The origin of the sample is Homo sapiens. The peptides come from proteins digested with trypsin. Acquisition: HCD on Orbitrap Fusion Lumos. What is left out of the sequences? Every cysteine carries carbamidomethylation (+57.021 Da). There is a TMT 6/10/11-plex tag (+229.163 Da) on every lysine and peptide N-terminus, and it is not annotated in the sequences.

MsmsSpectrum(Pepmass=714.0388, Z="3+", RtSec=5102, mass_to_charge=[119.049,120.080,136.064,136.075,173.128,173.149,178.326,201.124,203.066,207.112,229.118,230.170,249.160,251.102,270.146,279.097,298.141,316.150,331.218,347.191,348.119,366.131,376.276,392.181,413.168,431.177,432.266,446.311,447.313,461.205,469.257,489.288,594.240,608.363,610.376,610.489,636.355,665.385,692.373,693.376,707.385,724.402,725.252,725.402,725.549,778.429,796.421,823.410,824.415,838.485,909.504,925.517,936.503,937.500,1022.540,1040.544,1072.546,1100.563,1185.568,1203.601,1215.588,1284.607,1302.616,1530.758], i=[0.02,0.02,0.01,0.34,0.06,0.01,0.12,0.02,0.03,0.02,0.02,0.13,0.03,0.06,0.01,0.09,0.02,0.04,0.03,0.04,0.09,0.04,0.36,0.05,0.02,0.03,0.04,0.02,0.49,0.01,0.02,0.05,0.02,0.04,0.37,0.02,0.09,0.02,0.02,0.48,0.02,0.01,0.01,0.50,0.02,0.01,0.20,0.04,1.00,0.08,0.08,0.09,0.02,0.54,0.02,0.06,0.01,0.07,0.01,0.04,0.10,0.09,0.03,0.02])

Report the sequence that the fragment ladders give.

A precursor at m/z 714.0388 with charge 3+ means a neutral mass of 2139.095 Da.

The y series is read from the C-terminus and starts from water plus a proton (19.018):
y1 376.276: +357.258 = K(+229.16)
y2 447.313: +71.037 = A
y3 610.376: +163.063 = Y
y4 725.402: +115.026 = D
y5 838.485: +113.083 = L/I
y6 925.517: +87.032 = S
y7 1040.544: +115.027 = D
y8 1203.601: +163.057 = Y
Beyond the last y ion, up to the whole peptide (MH+): 936.50 = a gap that this step does not resolve

b fragments, read from the N-terminus, starting with one proton (1.007):
b1 331.218: +330.211 = T with the terminal +229.16
b2 432.266: +101.048 = T
b3 489.288: +57.022 = G
b4 636.355: +147.067 = F
b5 693.376: +57.021 = G
b6 824.415: +131.039 = M
b7 937.500: +113.085 = L/I
b8 1100.563: +163.063 = Y
b9 1215.588: +115.025 = D
b10 1302.616: +87.028 = S

TTGFGMIYDSLDYAK, calculated mass 2139.096 Da, is the peptide that was matched. These steps cannot tell L from I.

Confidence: confident
Assigned peaks: 376.276: y1; 447.313: y2; 610.376: y3; 725.402: y4; 838.485: y5; 925.517: y6; 1040.544: y7; 1203.601: y8; 331.218: b1; 432.266: b2; 489.288: b3; 636.355: b4; 693.376: b5; 824.415: b6; 937.500: b7; 1100.563: b8; 1215.588: b9; 1302.616: b10; 707.385: y4-H2O; 1022.540: y7-H2O; 1284.607: b10-H2O; 608.363: a4; 665.385: a5; 796.421: a6; 909.504: a7; 173.128: internal SL-CO; 201.124: internal SL; 203.066: internal DS; 229.118: internal LD; 251.102: internal YD-CO; 279.097: internal YD; 298.141: internal DSL-H2O; 316.150: internal DSL; 348.119: internal YDS-H2O; 366.131: internal YDS; 392.181: internal IYD; 431.177: internal DSLD; 120.080: immonium F; 136.075: immonium Y; 230.170: tag ion